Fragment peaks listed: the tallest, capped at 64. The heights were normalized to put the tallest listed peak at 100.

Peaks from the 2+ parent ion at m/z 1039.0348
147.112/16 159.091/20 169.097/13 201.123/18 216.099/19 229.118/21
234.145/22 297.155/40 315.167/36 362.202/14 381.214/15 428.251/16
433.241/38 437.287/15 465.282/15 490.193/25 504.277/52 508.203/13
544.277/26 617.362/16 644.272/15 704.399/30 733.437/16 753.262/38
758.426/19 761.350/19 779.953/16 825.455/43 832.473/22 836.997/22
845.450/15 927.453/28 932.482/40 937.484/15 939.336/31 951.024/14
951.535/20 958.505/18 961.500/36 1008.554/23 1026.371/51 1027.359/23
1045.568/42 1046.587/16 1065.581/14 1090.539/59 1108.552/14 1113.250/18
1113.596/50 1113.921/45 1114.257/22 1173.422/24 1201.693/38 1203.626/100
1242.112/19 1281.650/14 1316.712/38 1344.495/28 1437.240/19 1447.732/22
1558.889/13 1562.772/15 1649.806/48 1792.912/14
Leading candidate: VSQISDMILEEQSLAAQSK - fairly high, 90%
Elemental formula: C87H149N23O33S
Calculated mass: 2076.0409 Da
Mass error: +6.8 ppm
Bonds covered: 15 of 18
Labelled peaks:
147.112,y1
234.145,y2
362.202,y3
433.241,y4
504.277,y5
617.362,y6
704.399,y7
961.500,y9
1090.539,y10
1203.626,y11
1316.712,y12
1447.732,y13
1562.772,y14
1649.806,y15
315.167,b3
428.251,b4
761.350,b7
169.097,b2-H2O
297.155,b3-H2O

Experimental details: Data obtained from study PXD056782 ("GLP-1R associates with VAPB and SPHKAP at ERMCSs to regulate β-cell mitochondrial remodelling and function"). The sample was obtained from Rattus norvegicus. Experimental condition: material: beta cell line (insulinoma cells); extract: anti-FLAG co-immunoprecipitate, on-bead tryptic digest. Enzyme: trypsin. The mass spectrometer used was Q Exactive, with HCD as the fragmentation method.